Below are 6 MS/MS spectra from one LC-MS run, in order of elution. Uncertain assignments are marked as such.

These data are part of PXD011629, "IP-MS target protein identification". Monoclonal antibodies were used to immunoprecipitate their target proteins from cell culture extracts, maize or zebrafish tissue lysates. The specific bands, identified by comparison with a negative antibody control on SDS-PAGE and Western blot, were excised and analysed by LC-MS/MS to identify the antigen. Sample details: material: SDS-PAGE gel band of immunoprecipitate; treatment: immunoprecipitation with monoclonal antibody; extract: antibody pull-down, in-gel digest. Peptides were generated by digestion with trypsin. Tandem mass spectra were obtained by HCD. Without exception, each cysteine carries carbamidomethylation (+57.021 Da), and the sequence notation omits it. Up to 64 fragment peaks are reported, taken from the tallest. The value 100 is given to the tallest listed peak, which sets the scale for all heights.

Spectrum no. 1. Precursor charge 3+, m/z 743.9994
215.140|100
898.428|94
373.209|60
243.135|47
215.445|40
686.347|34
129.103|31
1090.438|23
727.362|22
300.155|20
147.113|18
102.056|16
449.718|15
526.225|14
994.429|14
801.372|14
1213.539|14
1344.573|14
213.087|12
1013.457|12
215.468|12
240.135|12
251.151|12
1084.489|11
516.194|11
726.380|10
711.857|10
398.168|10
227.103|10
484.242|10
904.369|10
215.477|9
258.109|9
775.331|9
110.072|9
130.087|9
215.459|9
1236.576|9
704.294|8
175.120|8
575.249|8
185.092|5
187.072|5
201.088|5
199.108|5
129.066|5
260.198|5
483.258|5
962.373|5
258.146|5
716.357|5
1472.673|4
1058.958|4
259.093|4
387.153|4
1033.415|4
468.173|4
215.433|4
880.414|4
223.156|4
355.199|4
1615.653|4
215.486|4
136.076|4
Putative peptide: LEGAEEEKMEADPDGQQPEK
Conf.: 0.99
Monoisotopic mass: 2228.9743 Da | Error: +0.9 ppm | Share of listed intensity explained: 70% | Organism: Homo sapiens
Ion assignments:
215.140|100 (a_2)
898.428|94 (y_8)
373.209|60 (y_3)
243.135|47 (b_2)
215.445|40 (?)
686.347|34 (y_6)
129.103|31 (y_1-H2O)
1090.438|23 (?)
727.362|22 (?)
300.155|20 (b_3)
147.113|18 (y_1)
102.056|16 (immonium E)
449.718|15 (y_8 2+)
526.225|14 (int. PDGQQ)
994.429|14 (y_18 2+)
801.372|14 (y_7)
1213.539|14 (y_11)
1344.573|14 (y_12)
213.087|12 (int. DP)
1013.457|12 (y_9)
215.468|12 (?)
240.135|12 (?)
251.151|12 (?)
1084.489|11 (y_10)
516.194|11 (?)
726.380|10 (?)
711.857|10 (?)
398.168|10 (int. PDGQ)
227.103|10 (int. PE)
484.242|10 (y_4-NH3)
904.369|10 (?)
215.477|9 (?)
258.109|9 (int. EGA)
775.331|9 (?)
110.072|9 (?)
130.087|9 (y_1-NH3)
215.459|9 (?)
1236.576|9 (?)
704.294|8 (?)
175.120|8 (?)
575.249|8 (?)
185.092|5 (int. DP-CO)
187.072|5 (int. EG)
201.088|5 (int. AE)
199.108|5 (int. PE-CO)
129.066|5 (int. GA)
260.198|5 (?)
483.258|5 (y_4-H2O)
962.373|5 (?)
258.146|5 (y_2-H2O)
716.357|5 (?)
1472.673|4 (y_13)
1058.958|4 (y_19 2+)
259.093|4 (int. EE)
387.153|4 (int. EGAE)
1033.415|4 (?)
468.173|4 (?)
215.433|4 (?)
880.414|4 (y_8-H2O)
223.156|4 (?)
355.199|4 (y_3-H2O)
1615.653|4 (?)
215.486|4 (?)
136.076|4 (?)

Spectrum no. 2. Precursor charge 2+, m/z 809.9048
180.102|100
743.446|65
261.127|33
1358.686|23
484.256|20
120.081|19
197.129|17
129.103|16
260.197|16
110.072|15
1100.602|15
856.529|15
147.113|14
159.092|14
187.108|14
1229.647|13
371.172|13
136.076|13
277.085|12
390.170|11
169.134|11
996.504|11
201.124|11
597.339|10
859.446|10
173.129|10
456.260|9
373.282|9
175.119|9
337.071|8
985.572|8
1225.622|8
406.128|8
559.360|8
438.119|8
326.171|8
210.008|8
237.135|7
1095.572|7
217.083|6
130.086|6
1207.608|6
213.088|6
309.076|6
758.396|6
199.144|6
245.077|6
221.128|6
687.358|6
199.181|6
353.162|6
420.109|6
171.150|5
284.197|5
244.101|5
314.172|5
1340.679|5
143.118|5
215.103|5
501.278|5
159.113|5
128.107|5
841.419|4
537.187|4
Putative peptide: LM(+15.99)EEDELPSWIIK
Conf.: 0.50
Other contenders: LM(+15.99)EEDELPSWILK (prob. 0.50)
Ion assignments for the first candidate:
180.102|100 (?)
743.446|65 (y_6)
261.127|33 (b_2)
1358.686|23 (y_11)
484.256|20 (int. LPSW)
120.081|19 (?)
197.129|17 (b_2-CH4SO)
129.103|16 (y_1-H2O)
260.197|16 (y_2)
110.072|15 (?)
1100.602|15 (y_9)
856.529|15 (y_7)
147.113|14 (y_1)
159.092|14 (immonium W)
187.108|14 (?)
1229.647|13 (y_10)
371.172|13 (int. PSW)
136.076|13 (?)
277.085|12 (?)
390.170|11 (b_3)
169.134|11 (?)
996.504|11 (?)
201.124|11 (?)
597.339|10 (int. PSWII)
859.446|10 (?)
173.129|10 (?)
456.260|9 (?)
373.282|9 (y_3)
175.119|9 (?)
337.071|8 (?)
985.572|8 (y_8)
1225.622|8 (?)
406.128|8 (int. M(+15.99)EE)
559.360|8 (y_4)
438.119|8 (?)
326.171|8 (b_3-CH4SO)
210.008|8 (?)
237.135|7 (?)
1095.572|7 (?)
217.083|6 (?)
130.086|6 (y_1-NH3)
1207.608|6 (?)
213.088|6 (?)
309.076|6 (?)
758.396|6 (?)
199.144|6 (?)
245.077|6 (?)
221.128|6 (?)
687.358|6 (?)
199.181|6 (?)
353.162|6 (int. PSW-H2O)
420.109|6 (?)
171.150|5 (?)
284.197|5 (?)
244.101|5 (?)
314.172|5 (?)
1340.679|5 (y_11-H2O)
143.118|5 (?)
215.103|5 (?)
501.278|5 (?)
159.113|5 (?)
128.107|5 (?)
841.419|4 (?)
537.187|4 (?)

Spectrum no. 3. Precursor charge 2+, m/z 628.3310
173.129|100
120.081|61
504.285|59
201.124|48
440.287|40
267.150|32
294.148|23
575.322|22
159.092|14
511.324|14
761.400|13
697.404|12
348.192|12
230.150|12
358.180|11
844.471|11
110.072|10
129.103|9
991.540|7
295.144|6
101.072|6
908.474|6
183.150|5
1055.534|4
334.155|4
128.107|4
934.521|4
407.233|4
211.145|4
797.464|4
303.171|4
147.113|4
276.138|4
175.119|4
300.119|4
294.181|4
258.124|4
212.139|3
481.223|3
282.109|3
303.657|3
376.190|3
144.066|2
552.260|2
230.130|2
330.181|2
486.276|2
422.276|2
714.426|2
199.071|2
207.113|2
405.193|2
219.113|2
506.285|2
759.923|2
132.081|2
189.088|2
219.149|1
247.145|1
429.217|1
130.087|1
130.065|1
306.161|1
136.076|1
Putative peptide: TVFFWAPIM(+15.99)K
Conf.: 0.99
Monoisotopic mass: 1254.6471 Da | Error: +0.3 ppm | Share of listed intensity explained: 88% | Organism: Homo sapiens
Ion assignments:
173.129|100 (a_2)
120.081|61 (immonium F)
504.285|59 (y_4)
201.124|48 (b_2)
440.287|40 (y_4-CH4SO)
267.150|32 (int. FF-CO)
294.148|23 (y_2)
575.322|22 (y_5)
159.092|14 (immonium W)
511.324|14 (y_5-CH4SO)
761.400|13 (y_6)
697.404|12 (y_6-CH4SO)
348.192|12 (b_3)
230.150|12 (y_2-CH4SO)
358.180|11 (int. PIM(+15.99))
844.471|11 (y_7-CH4SO)
110.072|10 (?)
129.103|9 (y_1-H2O)
991.540|7 (y_8-CH4SO)
295.144|6 (int. FF)
101.072|6 (?)
908.474|6 (y_7)
183.150|5 (int. PI-CO)
1055.534|4 (y_8)
334.155|4 (int. FW)
128.107|4 (?)
934.521|4 (?)
407.233|4 (y_3)
211.145|4 (int. PI)
797.464|4 (?)
303.171|4 (?)
147.113|4 (y_1)
276.138|4 (y_2-H2O)
175.119|4 (?)
300.119|4 (?)
294.181|4 (?)
258.124|4 (int. WA)
212.139|3 (?)
481.223|3 (int. FFW)
282.109|3 (?)
303.657|3 (?)
376.190|3 (?)
144.066|2 (?)
552.260|2 (int. FFWA)
230.130|2 (int. WA-CO)
330.181|2 (b_3-H2O)
486.276|2 (y_4-H2O)
422.276|2 (?)
714.426|2 (?)
199.071|2 (?)
207.113|2 (?)
405.193|2 (int. FWA)
219.113|2 (?)
506.285|2 (?)
759.923|2 (?)
132.081|2 (?)
189.088|2 (?)
219.149|1 (int. VF-CO)
247.145|1 (int. VF)
429.217|1 (int. APIM(+15.99))
130.087|1 (y_1-NH3)
130.065|1 (?)
306.161|1 (int. FW-CO)
136.076|1 (?)

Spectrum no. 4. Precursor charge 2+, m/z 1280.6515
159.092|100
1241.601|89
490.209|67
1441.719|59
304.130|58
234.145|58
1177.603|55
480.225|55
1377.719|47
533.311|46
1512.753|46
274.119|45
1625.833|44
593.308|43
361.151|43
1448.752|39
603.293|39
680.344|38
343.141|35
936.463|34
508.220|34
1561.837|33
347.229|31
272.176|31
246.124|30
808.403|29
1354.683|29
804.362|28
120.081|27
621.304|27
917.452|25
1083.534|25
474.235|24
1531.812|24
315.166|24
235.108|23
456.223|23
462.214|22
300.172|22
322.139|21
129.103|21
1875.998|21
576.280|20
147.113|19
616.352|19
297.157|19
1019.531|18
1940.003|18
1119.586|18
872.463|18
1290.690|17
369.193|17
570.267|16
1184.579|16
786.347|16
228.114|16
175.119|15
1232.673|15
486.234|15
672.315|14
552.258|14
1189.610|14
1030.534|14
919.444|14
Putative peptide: FSSWIGGSILASLGTFQQM(+15.99)WISK
Conf.: 0.99
Monoisotopic mass: 2559.2832 Da | Error: +2.1 ppm | Share of listed intensity explained: 86%
Ion assignments:
159.092|100 (immonium W)
1241.601|89 (y_10)
490.209|67 (b_4-H2O)
1441.719|59 (y_12)
304.130|58 (b_3-H2O)
234.145|58 (y_2)
1177.603|55 (y_10-CH4SO)
480.225|55 (a_4)
1377.719|47 (y_12-CH4SO)
533.311|46 (y_4)
1512.753|46 (y_13)
274.119|45 (int. SW)
1625.833|44 (y_14)
593.308|43 (a_5)
361.151|43 (int. SSW)
1448.752|39 (y_13-CH4SO)
603.293|39 (b_5-H2O)
680.344|38 (y_5)
343.141|35 (int. SSW-H2O)
936.463|34 (y_7)
508.220|34 (b_4)
1561.837|33 (y_14-CH4SO)
347.229|31 (y_3)
272.176|31 (int. WI-CO)
246.124|30 (int. SW-CO)
808.403|29 (y_6)
1354.683|29 (y_11)
804.362|28 (b_8-H2O)
120.081|27 (immonium F)
621.304|27 (b_5)
917.452|25 (b_9-H2O)
1083.534|25 (y_8)
474.235|24 (int. SSWI)
1531.812|24 (?)
315.166|24 (int. IGGS)
235.108|23 (b_2)
456.223|23 (?)
462.214|22 (?)
300.172|22 (int. WI)
322.139|21 (b_3)
129.103|21 (y_1-H2O)
1875.998|21 (y_18-CH4SO)
576.280|20 (?)
147.113|19 (y_1)
616.352|19 (?)
297.157|19 (?)
1019.531|18 (y_8-CH4SO)
1940.003|18 (y_18)
1119.586|18 (b_11)
872.463|18 (y_7-CH4SO)
1290.690|17 (y_11-CH4SO)
369.193|17 (?)
570.267|16 (?)
1184.579|16 (y_9)
786.347|16 (?)
228.114|16 (?)
175.119|15 (?)
1232.673|15 (?)
486.234|15 (?)
672.315|14 (?)
552.258|14 (?)
1189.610|14 (?)
1030.534|14 (b_10-H2O)
919.444|14 (y_7-NH3)

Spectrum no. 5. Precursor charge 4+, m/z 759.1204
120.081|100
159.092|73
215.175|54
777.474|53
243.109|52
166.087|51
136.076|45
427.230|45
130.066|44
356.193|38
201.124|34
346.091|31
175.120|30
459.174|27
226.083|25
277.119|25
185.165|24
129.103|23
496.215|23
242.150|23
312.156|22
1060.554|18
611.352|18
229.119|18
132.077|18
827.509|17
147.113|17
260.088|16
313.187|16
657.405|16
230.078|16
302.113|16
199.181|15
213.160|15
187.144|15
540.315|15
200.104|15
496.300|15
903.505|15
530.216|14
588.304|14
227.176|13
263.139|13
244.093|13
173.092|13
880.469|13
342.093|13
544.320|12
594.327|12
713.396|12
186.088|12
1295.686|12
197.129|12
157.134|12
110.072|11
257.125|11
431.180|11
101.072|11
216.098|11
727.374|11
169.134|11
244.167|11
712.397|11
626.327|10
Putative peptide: NQLALATWTIQGAANALSGDVWDIDNEF
Conf.: 0.90
Monoisotopic mass: 3032.4516 Da | Error: +0.3 ppm | Share of listed intensity explained: 38% | Organism: Homo sapiens
Ion assignments:
120.081|100 (immonium F)
159.092|73 (immonium W)
215.175|54 (?)
777.474|53 (?)
243.109|52 (b_2)
166.087|51 (y_1)
136.076|45 (?)
427.230|45 (b_4)
130.066|44 (?)
356.193|38 (b_3)
201.124|34 (?)
346.091|31 (?)
175.120|30 (?)
459.174|27 (?)
226.083|25 (b_2-NH3)
277.119|25 (y_2-H2O)
185.165|24 (?)
129.103|23 (?)
496.215|23 (?)
242.150|23 (?)
312.156|22 (?)
1060.554|18 (?)
611.352|18 (b_6)
229.119|18 (?)
132.077|18 (?)
827.509|17 (?)
147.113|17 (?)
260.088|16 (int. SGD)
313.187|16 (int. QLA)
657.405|16 (?)
230.078|16 (?)
302.113|16 (?)
199.181|15 (?)
213.160|15 (?)
187.144|15 (?)
540.315|15 (b_5)
200.104|15 (int. GAA)
496.300|15 (?)
903.505|15 (?)
530.216|14 (?)
588.304|14 (?)
227.176|13 (?)
263.139|13 (?)
244.093|13 (?)
173.092|13 (?)
880.469|13 (b_8-H2O)
342.093|13 (?)
544.320|12 (?)
594.327|12 (b_6-NH3)
713.396|12 (?)
186.088|12 (?)
1295.686|12 (?)
197.129|12 (?)
157.134|12 (?)
110.072|11 (?)
257.125|11 (int. QGA)
431.180|11 (?)
101.072|11 (immonium Q)
216.098|11 (?)
727.374|11 (?)
169.134|11 (?)
244.167|11 (?)
712.397|11 (b_7)
626.327|10 (?)

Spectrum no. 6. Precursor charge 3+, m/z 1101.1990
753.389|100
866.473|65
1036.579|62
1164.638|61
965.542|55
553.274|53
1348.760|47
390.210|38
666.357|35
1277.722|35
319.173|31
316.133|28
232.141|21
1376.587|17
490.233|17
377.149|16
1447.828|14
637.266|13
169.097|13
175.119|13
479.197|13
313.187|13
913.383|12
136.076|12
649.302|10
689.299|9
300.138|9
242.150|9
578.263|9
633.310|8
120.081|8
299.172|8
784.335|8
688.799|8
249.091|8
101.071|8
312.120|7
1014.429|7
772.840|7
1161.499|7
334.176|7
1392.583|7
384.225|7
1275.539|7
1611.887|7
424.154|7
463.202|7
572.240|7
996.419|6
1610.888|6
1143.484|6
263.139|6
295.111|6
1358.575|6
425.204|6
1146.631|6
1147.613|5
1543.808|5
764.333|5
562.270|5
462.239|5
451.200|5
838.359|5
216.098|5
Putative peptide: MTQIMFETFSCPAMYVSIQAVLSLYASGR
Conf.: 0.90
Monoisotopic mass: 3300.5691 Da | Error: +1.8 ppm | Share of listed intensity explained: 66%
Ion assignments:
753.389|100 (y_7)
866.473|65 (y_8)
1036.579|62 (y_10)
1164.638|61 (y_11)
965.542|55 (y_9)
553.274|53 (y_5)
1348.760|47 (?)
390.210|38 (y_4)
666.357|35 (y_6)
1277.722|35 (y_12)
319.173|31 (y_3)
316.133|28 (?)
232.141|21 (y_2)
1376.587|17 (?)
490.233|17 (?)
377.149|16 (?)
1447.828|14 (?)
637.266|13 (?)
169.097|13 (int. PA)
175.119|13 (y_1)
479.197|13 (?)
313.187|13 (int. IQA)
913.383|12 (?)
136.076|12 (immonium Y)
649.302|10 (int. PAMYVS)
689.299|9 (?)
300.138|9 (int. PAM)
242.150|9 (int. QI)
578.263|9 (?)
633.310|8 (?)
120.081|8 (immonium F)
299.172|8 (int. QAV)
784.335|8 (?)
688.799|8 (?)
249.091|8 (?)
101.071|8 (immonium Q)
312.120|7 (?)
1014.429|7 (?)
772.840|7 (?)
1161.499|7 (?)
334.176|7 (?)
1392.583|7 (?)
384.225|7 (?)
1275.539|7 (?)
1611.887|7 (?)
424.154|7 (?)
463.202|7 (int. PAMY)
572.240|7 (?)
996.419|6 (?)
1610.888|6 (?)
1143.484|6 (?)
263.139|6 (int. YV)
295.111|6 (int. MY)
1358.575|6 (?)
425.204|6 (?)
1146.631|6 (y_11-H2O)
1147.613|5 (y_11-NH3)
1543.808|5 (?)
764.333|5 (?)
562.270|5 (int. PAMYV)
462.239|5 (?)
451.200|5 (?)
838.359|5 (?)
216.098|5 (int. ASG)